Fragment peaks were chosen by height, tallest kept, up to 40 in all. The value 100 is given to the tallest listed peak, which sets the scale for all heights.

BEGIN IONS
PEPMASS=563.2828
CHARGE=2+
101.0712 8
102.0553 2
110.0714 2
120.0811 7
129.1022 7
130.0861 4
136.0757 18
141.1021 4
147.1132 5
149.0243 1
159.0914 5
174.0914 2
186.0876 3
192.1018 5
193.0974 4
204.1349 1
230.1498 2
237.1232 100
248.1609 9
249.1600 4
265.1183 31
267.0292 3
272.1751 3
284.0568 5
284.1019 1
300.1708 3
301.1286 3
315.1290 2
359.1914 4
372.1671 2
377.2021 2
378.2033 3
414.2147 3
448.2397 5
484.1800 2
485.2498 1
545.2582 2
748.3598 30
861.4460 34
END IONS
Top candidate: TYLWNAETK
Estimated confidence: 0.99
Also possible: -
Calculated mass: 1124.5502 Da; Matched intensity: 85%; Backbone bonds with an ion: 6 of 8; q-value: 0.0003; Protein: Sodium/potassium-transporting ATPase subunit beta (atp1b4, E7F9R1); Position in protein: 78-86; Protein's organism: Danio rerio; Order taken from the database: T1-Y2, W4-N5
Identified fragments:
- immonium E, 102.0553
- y1-H2O, 129.1022
- y1-NH3, 130.0861
- immonium Y, 136.0757
- y1, 147.1132
- immonium W, 159.0914
- NA internal, 186.0876
- y2-H2O, 230.1498
- a2, 237.1232
- y2, 248.1609
- b2, 265.1183
- LW-CO internal, 272.1751
- LW internal, 300.1708
- WN internal, 301.1286
- NAE internal, 315.1290
- y3-H2O, 359.1914
- WNA internal, 372.1671
- y3, 377.2021
- b3, 378.2033
- LWN internal, 414.2147
- y4, 448.2397
- LWNA internal, 485.2498
- y5-NH3, 545.2582
- y6, 748.3598
- y7, 861.4460

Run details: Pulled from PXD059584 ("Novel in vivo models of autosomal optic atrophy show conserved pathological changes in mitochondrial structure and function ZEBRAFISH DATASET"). Organism of origin: Danio rerio. Experimental condition: material: larval heads. Proteins were digested with trypsin. The instrument was Q Exactive. Multiply charged fragments may be listed at their singly charged m/z, since the data were charge-deconvoluted.